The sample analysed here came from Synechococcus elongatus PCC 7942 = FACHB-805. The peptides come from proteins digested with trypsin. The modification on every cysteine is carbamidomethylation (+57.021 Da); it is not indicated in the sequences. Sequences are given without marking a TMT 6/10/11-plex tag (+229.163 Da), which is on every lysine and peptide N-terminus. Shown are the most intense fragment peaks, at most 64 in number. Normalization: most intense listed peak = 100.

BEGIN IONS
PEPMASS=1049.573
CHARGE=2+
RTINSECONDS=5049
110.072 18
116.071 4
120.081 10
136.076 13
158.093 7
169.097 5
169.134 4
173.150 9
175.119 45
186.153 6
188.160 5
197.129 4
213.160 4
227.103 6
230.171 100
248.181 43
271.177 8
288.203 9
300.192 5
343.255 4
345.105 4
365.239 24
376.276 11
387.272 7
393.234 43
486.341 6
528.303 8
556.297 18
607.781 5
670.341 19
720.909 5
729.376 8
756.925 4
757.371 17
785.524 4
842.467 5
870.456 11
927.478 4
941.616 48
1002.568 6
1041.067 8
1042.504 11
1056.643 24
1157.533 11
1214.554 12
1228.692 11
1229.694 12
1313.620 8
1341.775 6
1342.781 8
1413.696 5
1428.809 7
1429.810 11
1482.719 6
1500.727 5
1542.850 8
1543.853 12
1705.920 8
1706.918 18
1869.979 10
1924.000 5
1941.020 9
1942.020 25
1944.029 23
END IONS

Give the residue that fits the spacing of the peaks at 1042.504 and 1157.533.
The spacing of 115.029 matches aspartate (D), whose residue mass is 115.027.

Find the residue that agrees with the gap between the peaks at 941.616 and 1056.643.
Gap: 115.027 | Match: aspartate (D) | Residue mass: 115.027

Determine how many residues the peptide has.
17 residues.

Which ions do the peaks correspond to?
230.171: tag ion
941.616: y9
175.119: y1
393.234: b1
1056.643: y10
365.239: a1
670.341: b3
556.297: b2
757.371: b4
136.076: imm. Y
1229.694: y12 isotope
1214.554: b9
1543.853: y15 isotope
870.456: b5
1157.533: b8
1228.692: y12
1429.810: y14 isotope
1042.504: b7
288.203: y2
528.303: a2
1342.781: y13 isotope
729.376: a4
1705.920: y16
271.177: y2-NH3
1313.620: b10
1542.850: y15
1041.067: p-NH3++
1428.809: y14
387.272: y3
158.093: y1-NH3
486.341: y4
1341.775: y13
300.192: int. VSI
842.467: a5
785.524: y7
927.478: b6
345.105: int. GDDG
213.160: int. IV

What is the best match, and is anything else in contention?
YYNSLGDDGVVSIVVLR, 0.99

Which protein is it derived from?
histidine kinase (Synpcc7942_1014, Q31PH5), residues 705 to 721 (other genes whose proteins hold it: 1).

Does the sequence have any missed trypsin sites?
Count: 0.